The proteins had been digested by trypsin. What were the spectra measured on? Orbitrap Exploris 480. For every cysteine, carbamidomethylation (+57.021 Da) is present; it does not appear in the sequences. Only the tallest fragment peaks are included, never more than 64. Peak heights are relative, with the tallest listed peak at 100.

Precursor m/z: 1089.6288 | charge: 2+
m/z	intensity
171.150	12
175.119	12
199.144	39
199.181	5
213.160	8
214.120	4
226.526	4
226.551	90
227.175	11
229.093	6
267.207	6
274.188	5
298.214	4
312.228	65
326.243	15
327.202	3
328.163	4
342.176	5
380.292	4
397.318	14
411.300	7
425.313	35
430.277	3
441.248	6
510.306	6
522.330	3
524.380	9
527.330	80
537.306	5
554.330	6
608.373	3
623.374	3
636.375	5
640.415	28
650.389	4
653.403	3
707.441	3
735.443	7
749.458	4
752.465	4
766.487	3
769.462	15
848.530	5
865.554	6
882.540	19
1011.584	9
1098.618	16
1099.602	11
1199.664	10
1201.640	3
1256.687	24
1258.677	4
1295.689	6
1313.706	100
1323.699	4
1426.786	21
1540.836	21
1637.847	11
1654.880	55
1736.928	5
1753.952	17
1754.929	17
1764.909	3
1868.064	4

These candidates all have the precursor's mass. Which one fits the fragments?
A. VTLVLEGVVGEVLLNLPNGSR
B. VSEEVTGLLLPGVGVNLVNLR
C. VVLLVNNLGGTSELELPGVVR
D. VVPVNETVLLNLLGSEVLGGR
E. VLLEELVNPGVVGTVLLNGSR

VVLLVNNLGGTSELELPGVVR, listed as C.

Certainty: 99%
Fragment annotation:
y(1): 175.119
y(2): 274.188
y(4): 430.277
y(5): 527.330
y(6): 640.415
y(7): 769.462
y(8): 882.540
y(9): 1011.584
y(10): 1098.618
y(11): 1199.664
y(12): 1256.687
y(13): 1313.706
y(14): 1426.786
y(15): 1540.836
y(16): 1654.880
y(17): 1753.952
b(2): 199.144
b(3): 312.228
b(4): 425.313
b(5): 524.380
b(7): 752.465
b(8): 865.554
y(5)-NH3: 510.306
y(13)-H2O: 1295.689
y(16)-NH3: 1637.847
y(17)-NH3: 1736.928
b(7)-NH3: 735.443
b(8)-NH3: 848.530
a(2): 171.150
a(4): 397.318
internal LL-CO: 199.181
internal VL: 213.160
internal VN: 214.120
internal LL: 227.175
internal NN: 229.093
internal VLL: 326.243
internal LVN: 327.202
internal VNN: 328.163
internal NNL: 342.176
internal LVNN: 441.248